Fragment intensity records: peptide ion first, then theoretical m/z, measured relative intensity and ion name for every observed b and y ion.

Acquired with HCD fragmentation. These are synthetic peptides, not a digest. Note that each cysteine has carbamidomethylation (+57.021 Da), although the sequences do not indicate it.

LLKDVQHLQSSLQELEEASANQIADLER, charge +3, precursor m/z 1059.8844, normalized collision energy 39
175.119 97 y1+
227.175 10 b2+
304.162 19 y2+
417.246 100 y3+
470.297 14 b4+
532.273 24 y4+
603.310 52 y5+
625.349 7 b11++
697.424 7 b6+
716.394 33 y6+
745.920 8 b13++
810.441 13 b14++
834.483 21 b7+
844.452 23 y7+
947.567 17 b8+
958.495 39 y8+
1029.532 31 y9+
1031.544 7 b18++
1075.626 7 b9+
1116.564 53 y10+
1187.601 37 y11+
1316.644 28 y12+
1362.774 11 b12+
1445.687 22 y13+
1687.813 8 y15+

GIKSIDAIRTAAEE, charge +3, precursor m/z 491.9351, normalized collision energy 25
148.060 85 y1+
171.113 5 b2+
277.103 4 y2+
299.208 3 b3+
307.679 1 b6++
348.140 2 y3+
386.240 4 b4+
477.790 7 b9++
499.324 3 b5+
528.314 6 b10++
563.833 31 b11++
599.351 88 b12++
614.351 7 b6+
652.346 2 y12++
663.872 100 b13++
676.326 4 y6+
685.388 6 b7+
789.410 1 y7+
798.472 1 b8+
954.573 1 b9+

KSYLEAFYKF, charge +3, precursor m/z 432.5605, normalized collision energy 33
166.086 100 y1+
294.181 63 y2+
379.198 25 b3+
457.245 38 y3+
492.282 33 b4+
604.313 16 y4+
621.324 27 b5+
675.350 12 y5+
692.361 13 b6+

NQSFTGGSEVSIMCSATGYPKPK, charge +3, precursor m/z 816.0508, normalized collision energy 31
147.113 11 y1+
243.109 100 b2+
244.166 77 y2+
330.141 21 b3+
372.261 9 y3+
469.313 100 y4+
578.257 4 b5+
620.297 9 y11++
632.377 10 y5+
689.398 28 y6+
720.355 10 y13++
769.889 5 y14++
790.446 37 y7+
861.483 29 y8+
934.948 17 y18++
948.515 55 y9+
985.471 25 y19++
1059.006 7 y20++
1102.522 18 y21++
1108.546 67 y10+
1239.586 81 y11+
1352.670 16 y12+
1439.702 62 y13+
1538.771 11 y14+

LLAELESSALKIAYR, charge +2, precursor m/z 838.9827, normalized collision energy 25
175.119 15 y1+
227.175 20 b2+
298.213 13 b3+
338.182 7 y2+
409.219 30 y3+
427.255 33 b4+
504.795 3 y9++
522.303 23 y4+
540.339 17 b5+
569.317 3 y10++
625.859 20 y11++
650.398 19 y5+
669.382 16 b6+
690.380 28 y12++
725.899 100 y13++
756.414 6 b7+
763.482 16 y6+
782.441 25 y14++
834.520 17 y7+
843.446 5 b8+
914.483 9 b9+
921.552 28 y8+
1008.584 62 y9+
1027.567 5 b10+
1137.626 58 y10+
1155.662 4 b11+
1250.710 37 y11+
1268.746 15 b12+
1339.783 7 b13+
1379.753 12 y12+
1450.790 19 y13+
1502.846 3 b14+

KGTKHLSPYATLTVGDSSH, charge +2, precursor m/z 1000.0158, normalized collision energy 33
156.077 100 y1+
186.124 4 b2+
243.109 29 y2+
287.171 6 b3+
330.141 26 y3+
415.266 23 b4+
445.168 12 y4+
502.189 34 y5+
601.258 12 y6+
665.409 14 b6+
702.305 16 y7+
752.441 16 b7+
815.389 5 y8+
916.437 3 y9+

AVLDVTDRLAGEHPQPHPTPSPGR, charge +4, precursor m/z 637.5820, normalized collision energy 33
171.113 44 b2+
175.119 3 y1+
257.143 7 y5++
284.197 4 b3+
307.666 1 y6++
329.193 5 y3+
356.193 8 y7++
399.224 6 b4+
416.225 2 y4+
424.722 2 y8++
435.738 1 b8++
436.558 1 y12+++
473.249 18 y9++
513.278 47 y5+
537.278 1 y10++
567.297 1 b16+++
585.804 32 y11++
611.987 7 y17+++
612.983 2 b17+++
614.326 5 y6+
645.334 3 b18+++
650.329 2 y18+++
654.334 6 y12++
679.017 4 b19+++
684.012 13 y19+++
689.360 4 b13++
711.368 41 b20+++
711.378 41 y7+
714.367 1 b7+
717.035 24 y20+++
747.366 3 y14++
755.377 53 y21+++
782.884 2 y15++
793.072 100 y22+++
801.915 5 b15++
826.095 3 y23+++
839.426 3 y16++
848.437 5 y8+
850.442 1 b16++
918.971 9 b17++
945.490 19 y9+
1170.601 3 y11+
1240.653 3 b12+
1377.712 1 b13+

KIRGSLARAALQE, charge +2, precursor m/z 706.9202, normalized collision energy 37
148.060 83 y1+
242.186 9 b2+
276.119 27 y2+
363.735 4 b7++
389.203 6 y3+
398.287 33 b3+
441.785 45 b8++
477.304 12 b9++
512.822 22 b10++
542.341 3 b5+
569.364 31 b11++
586.331 44 y11++
633.394 65 b12++
655.425 8 b6+
687.378 8 y6+
726.462 16 b7+
871.500 9 y8+
958.532 15 y9+
1015.553 100 y10+

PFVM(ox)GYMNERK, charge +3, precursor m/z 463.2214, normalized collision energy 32
147.113 9 y1+
152.111 7 y2++
245.128 44 b2+
273.653 6 y4++
303.214 18 y2+
339.174 12 y5++
344.197 25 b3+
420.705 6 y6++
432.257 20 y3+
449.216 12 y7++
491.232 35 b4+
522.734 41 y8++
546.299 100 y4+
548.254 37 b5+
572.268 22 y9++
645.802 15 y10++
677.340 86 y5+
711.317 13 b6+
840.403 13 y6+
897.425 63 y7+
1044.460 14 y8+

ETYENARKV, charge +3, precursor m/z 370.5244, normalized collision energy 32
118.086 6 y1+
237.163 3 y4++
246.181 7 y2+
294.185 18 y5++
358.706 24 y6++
402.282 9 y3+
440.238 36 y7++
473.319 34 y4+
490.762 2 y8++
587.362 100 y5+
716.405 77 y6+
879.468 3 y7+

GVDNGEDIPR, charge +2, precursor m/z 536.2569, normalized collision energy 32
157.097 51 b2+
175.119 18 y1+
272.124 16 b3+
272.172 100 y2+
343.677 1 y6++
385.256 48 y3+
386.167 3 b4+
400.698 1 y7++
443.188 2 b5+
458.212 1 y8++
500.283 54 y4+
507.746 1 y9++
629.325 22 y5+
686.347 61 y6+
800.390 42 y7+
897.395 7 b9+
915.417 93 y8+

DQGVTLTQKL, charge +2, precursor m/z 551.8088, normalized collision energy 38
132.102 4 y1+
244.093 100 b2+
260.197 66 y2+
301.114 86 b3+
352.221 1 y6++
388.255 13 y3+
400.183 3 b4+
489.303 33 y4+
501.230 1 b5+
602.387 10 y5+
703.435 22 y6+
715.362 1 b7+
802.503 3 y7+
859.525 15 y8+

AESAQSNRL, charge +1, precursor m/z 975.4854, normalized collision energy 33
201.087 8 b2+
288.119 14 b3+
288.203 7 y2+
402.246 10 y3+
487.215 15 b5+
688.374 8 y6+
775.406 100 y7+
844.391 55 b8+